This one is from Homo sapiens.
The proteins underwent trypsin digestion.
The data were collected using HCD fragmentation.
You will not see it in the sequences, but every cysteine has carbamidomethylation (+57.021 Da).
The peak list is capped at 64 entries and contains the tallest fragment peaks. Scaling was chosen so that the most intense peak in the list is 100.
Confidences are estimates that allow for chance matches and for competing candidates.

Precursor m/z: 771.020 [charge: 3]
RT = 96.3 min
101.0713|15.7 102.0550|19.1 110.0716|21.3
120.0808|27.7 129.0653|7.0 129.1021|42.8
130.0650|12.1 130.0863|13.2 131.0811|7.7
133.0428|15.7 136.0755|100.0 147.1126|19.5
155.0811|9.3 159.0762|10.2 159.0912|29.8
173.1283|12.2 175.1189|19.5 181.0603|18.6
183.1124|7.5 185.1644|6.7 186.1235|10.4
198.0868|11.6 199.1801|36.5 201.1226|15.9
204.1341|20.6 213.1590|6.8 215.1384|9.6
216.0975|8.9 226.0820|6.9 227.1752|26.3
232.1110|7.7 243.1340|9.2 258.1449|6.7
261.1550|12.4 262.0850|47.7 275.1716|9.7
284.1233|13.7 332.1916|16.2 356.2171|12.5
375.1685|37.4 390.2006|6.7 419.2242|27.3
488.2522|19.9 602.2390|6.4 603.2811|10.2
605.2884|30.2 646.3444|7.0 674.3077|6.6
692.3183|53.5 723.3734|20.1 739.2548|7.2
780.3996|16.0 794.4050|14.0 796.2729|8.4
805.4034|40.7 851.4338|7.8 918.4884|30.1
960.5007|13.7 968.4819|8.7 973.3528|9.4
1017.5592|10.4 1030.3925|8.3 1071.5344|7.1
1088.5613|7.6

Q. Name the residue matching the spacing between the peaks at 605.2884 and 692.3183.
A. The peaks are 87.0299 apart, matching serine (S) with residue mass 87.0320.

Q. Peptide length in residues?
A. Residue count: 21.

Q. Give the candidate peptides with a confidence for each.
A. NM(+15.99)LIDCENQCVIISGESGAGK, near certain, 99%

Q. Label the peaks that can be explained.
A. y1 = 147.11 | y2 = 204.13 | y3 = 275.17 | y4 = 332.19 | y5 = 419.22 | y7 = 605.29 | y8 = 692.32 | y9 = 805.40 | y10 = 918.49 | y11 = 1017.56 | b2 = 262.09 | b3 = 375.17 | b4 = 488.25 | b5 = 603.28 | y1-H2O = 129.10 | y1-NH3 = 130.09 | y2-H2O = 186.12 | y3-NH3 = 258.14 | y8-H2O = 674.31 | b2-CH4SO = 198.09 | internal SGA = 216.10 | immonium Q = 101.07 | immonium E = 102.06 | immonium C(cam) = 133.04

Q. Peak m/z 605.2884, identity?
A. The m/z 605.2884 peak is y7, meaning the last 7 residues (GESGAGK), charge 1+.

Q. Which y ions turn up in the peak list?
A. y1, y2, y3, y4, y5, y7, y8, y9, y10 and y11.

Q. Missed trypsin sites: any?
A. Missed cleavages: none.